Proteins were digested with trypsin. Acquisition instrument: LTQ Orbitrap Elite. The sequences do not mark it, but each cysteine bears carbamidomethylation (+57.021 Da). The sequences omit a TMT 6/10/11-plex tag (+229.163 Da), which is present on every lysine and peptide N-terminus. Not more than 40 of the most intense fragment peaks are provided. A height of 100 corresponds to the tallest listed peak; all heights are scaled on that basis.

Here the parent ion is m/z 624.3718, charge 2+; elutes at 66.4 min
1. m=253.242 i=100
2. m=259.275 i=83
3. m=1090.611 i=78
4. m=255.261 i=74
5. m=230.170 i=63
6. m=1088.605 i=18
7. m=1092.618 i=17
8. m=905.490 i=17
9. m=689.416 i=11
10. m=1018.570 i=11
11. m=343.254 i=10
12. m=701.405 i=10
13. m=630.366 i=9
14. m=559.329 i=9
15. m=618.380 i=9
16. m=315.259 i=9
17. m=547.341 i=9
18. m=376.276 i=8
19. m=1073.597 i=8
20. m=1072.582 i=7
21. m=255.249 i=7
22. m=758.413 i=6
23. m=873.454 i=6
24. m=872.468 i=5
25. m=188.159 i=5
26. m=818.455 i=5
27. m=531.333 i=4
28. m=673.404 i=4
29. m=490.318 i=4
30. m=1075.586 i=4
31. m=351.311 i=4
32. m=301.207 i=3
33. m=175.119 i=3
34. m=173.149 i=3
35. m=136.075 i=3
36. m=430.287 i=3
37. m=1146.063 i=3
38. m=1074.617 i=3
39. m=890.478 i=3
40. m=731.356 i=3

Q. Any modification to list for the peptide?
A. No, nothing to report.

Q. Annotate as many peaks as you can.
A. 376.276 y1; 490.318 y2; 547.341 y3; 618.380 y4; 689.416 y5; 818.455 y6; 905.490 y7; 343.254 b1; 430.287 b2; 559.329 b3; 630.366 b4; 701.405 b5; 872.468 b7; 315.259 a1; 531.333 a3; 673.404 a5; 230.170 cleaved tag

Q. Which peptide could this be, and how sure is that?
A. LSEAAGNK
Est. probability: 99%

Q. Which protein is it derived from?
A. Mitochondria-eating protein C-terminal domain-containing protein (MGAL_10B055530, A0A8B6GRF4), residues 258 to 265.

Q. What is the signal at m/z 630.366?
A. The peak at m/z 630.366 belongs to b4, i.e. the first 4 residues (LSEA), charge 1+.